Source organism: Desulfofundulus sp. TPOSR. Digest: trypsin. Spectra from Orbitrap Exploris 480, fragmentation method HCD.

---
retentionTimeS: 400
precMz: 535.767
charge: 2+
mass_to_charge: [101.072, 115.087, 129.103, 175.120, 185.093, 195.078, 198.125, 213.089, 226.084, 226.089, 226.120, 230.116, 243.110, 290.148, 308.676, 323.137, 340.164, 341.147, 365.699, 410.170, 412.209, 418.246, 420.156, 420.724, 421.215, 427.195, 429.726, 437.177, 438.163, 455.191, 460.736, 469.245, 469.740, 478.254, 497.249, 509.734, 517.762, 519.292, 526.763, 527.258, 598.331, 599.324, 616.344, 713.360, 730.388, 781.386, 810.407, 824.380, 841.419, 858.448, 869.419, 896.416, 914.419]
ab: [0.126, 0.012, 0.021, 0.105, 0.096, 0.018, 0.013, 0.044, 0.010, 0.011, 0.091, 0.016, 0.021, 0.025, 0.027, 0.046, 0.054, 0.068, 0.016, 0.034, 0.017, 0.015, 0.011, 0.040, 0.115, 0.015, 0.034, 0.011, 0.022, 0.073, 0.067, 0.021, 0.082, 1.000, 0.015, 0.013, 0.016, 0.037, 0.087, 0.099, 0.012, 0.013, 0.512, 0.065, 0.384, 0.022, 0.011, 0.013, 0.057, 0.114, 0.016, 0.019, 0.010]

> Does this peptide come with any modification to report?
No, none.

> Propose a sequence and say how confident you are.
{"DPQNPTKDR": "99%"}

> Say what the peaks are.
- imm. Q, 101.072
- y1+, 175.120
- a2+, 185.093
- b2-H2O+, 195.078
- internal-PQ-CO, 198.125
- b2+, 213.089
- internal-PQ, 226.120
- internal-QN, 243.110
- y2+, 290.148
- y5++, 308.676
- b3-H2O+, 323.137
- internal-PQN, 340.164
- b3+, 341.147
- y6++, 365.699
- y3+, 418.246
- y7-H2O++, 420.724
- y7-NH3++, 421.215
- a4+, 427.195
- y7++, 429.726
- b4-H2O+, 437.177
- b4-NH3+, 438.163
- b4+, 455.191
- y8-H2O++, 469.245
- y8-NH3++, 469.740
- y8++, 478.254
- y4+, 519.292
- prec-H2O++, 526.763
- prec-NH3++, 527.258
- y5-H2O+, 598.331
- y5-NH3+, 599.324
- y5+, 616.344
- y6-NH3+, 713.360
- y6+, 730.388
- b7+, 781.386
- y7-NH3+, 841.419
- y7+, 858.448
- b8+, 896.416

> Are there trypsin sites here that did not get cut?
Cleavage was missed after K7, for a total of 1.

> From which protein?
Dissimilatory-type sulfite reductase subunit beta (dsrB, A0A6N7IRC3, Desulfofundulus thermobenzoicus), residues 12 to 20 (other genes whose proteins hold it: 1).

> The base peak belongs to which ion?
What appears at m/z 478.254 is y8++, namely the last 8 residues (PQNPTKDR), charge 2+.

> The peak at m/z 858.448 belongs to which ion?
m/z 858.448, ion y7+, the last 7 residues (QNPTKDR), charge 1+.